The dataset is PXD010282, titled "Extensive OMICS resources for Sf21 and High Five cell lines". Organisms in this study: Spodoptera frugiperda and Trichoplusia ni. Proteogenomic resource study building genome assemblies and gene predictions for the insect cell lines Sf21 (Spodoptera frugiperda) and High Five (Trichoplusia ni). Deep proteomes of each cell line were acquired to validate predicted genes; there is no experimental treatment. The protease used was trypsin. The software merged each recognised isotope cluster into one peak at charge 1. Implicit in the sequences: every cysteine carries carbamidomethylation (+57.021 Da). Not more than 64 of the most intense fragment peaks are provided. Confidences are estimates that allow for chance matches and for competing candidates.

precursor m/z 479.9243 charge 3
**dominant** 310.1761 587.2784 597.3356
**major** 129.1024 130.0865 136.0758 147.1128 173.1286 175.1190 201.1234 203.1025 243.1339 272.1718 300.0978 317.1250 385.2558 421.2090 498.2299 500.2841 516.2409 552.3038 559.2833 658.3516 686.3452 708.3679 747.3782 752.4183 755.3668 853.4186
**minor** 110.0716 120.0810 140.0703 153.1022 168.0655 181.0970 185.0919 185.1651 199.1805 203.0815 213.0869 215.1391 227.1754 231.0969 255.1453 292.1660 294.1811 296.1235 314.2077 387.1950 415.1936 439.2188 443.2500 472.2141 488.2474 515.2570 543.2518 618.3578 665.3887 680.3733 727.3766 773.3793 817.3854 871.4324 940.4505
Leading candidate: REETAVSILEYK
Match confidence: 99%
Mass error: -0.0 ppm; Share of listed intensity explained: 63%; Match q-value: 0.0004; Taxon: Spodoptera frugiperda; Neutral mass: 1436.751 Da
Labelled peaks: 587.2784: b5 | 310.1761: y2 | 559.2833: a5 | 136.0758: imm. Y | 552.3038: y4 | 173.1286: int SI-CO | 752.4183: y6 | 201.1234: int SI | 129.1024: y1-H2O | 147.1128: y1 | 516.2409: b4 | 421.2090: y3-H2O | 498.2299: b4-H2O | 658.3516: a6 | 203.1025: int ET-CO | 243.1339: int LE | 755.3668: b7-H2O | 130.0865: y1-NH3 | 686.3452: b6 | 415.1936: b3 | 439.2188: y3 | 773.3793: b7 | 665.3887: y5 | 314.2077: int SIL | 213.0869: int ET-H2O | 199.1805: int IL-CO | 443.2500: int SILE | 215.1391: int LE-CO | 231.0969: int ET | 488.2474: a4 | 292.1660: y2-H2O | 387.1950: b7²⁺ | 227.1754: int IL